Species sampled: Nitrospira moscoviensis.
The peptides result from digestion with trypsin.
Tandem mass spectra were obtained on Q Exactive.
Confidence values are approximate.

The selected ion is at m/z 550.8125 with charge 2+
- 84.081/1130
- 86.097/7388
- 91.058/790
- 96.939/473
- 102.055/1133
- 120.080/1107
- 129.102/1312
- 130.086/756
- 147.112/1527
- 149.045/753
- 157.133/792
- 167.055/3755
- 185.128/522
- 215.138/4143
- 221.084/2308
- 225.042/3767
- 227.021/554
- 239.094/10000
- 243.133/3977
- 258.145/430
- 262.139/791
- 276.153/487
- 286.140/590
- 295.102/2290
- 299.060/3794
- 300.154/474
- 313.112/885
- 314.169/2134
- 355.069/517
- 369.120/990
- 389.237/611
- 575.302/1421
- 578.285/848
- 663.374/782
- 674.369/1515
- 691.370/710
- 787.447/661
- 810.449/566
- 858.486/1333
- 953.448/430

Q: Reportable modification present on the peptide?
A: None.

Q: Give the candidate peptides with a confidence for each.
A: LEAIVGELEK
Chance of being right: 99%
Other candidates: none close

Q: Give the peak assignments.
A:
| m/z | ion |
|---|---|
| 84.08 | imm(K-NH3) |
| 86.10 | imm(L/I) |
| 102.06 | imm(E) |
| 129.10 | y1-H2O |
| 130.09 | y1-NH3 |
| 147.11 | y1 |
| 215.14 | a2 |
| 243.13 | b2 |
| 258.15 | y2-H2O |
| 276.15 | y2 |
| 286.14 | internal VGE |
| 300.15 | internal GEL |
| 314.17 | b3 |
| 389.24 | y3 |
| 575.30 | y5 |
| 674.37 | y6 |
| 787.45 | y7 |
| 858.49 | y8 |

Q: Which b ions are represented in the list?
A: b2 and b3.

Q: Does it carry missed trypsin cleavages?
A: The peptide contains none.